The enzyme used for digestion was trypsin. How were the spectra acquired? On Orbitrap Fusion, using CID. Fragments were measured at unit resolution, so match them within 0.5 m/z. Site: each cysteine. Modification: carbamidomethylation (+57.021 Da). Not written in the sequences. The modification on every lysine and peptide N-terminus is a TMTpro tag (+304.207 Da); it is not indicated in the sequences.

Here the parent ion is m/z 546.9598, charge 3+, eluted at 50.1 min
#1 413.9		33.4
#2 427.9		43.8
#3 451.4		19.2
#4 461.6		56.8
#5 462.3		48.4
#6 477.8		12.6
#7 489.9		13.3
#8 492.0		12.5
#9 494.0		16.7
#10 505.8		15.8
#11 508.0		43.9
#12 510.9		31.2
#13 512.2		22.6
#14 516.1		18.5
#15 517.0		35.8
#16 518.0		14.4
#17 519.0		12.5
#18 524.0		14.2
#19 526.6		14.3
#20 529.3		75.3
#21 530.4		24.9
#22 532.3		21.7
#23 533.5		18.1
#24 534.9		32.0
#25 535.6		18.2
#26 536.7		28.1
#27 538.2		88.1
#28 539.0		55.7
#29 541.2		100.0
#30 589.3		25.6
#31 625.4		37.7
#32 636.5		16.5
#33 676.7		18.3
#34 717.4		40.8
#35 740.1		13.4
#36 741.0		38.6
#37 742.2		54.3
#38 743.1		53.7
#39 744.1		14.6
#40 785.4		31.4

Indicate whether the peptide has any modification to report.
Modifications to report: none.

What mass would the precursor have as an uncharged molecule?
Evaluating 3 × (m/z − 1.00728) gives 1637.858 Da.

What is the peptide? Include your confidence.
FHQHCSSK [99%]

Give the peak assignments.
mz,ion
541.2,prec-H2O^3+
461.6,y5^2+
508.0,b5^2+
427.9,b4^2+
717.4,b3
625.4,y3
785.4,y4
589.3,b2
451.4,y1

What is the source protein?
Serine/threonine-protein kinase A-Raf (ARAF, P10398), residues 132 to 139.

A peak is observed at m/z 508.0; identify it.
The ion b5^2+ accounts for m/z 508.0: the first 5 residues (FHQHC), charge 2+.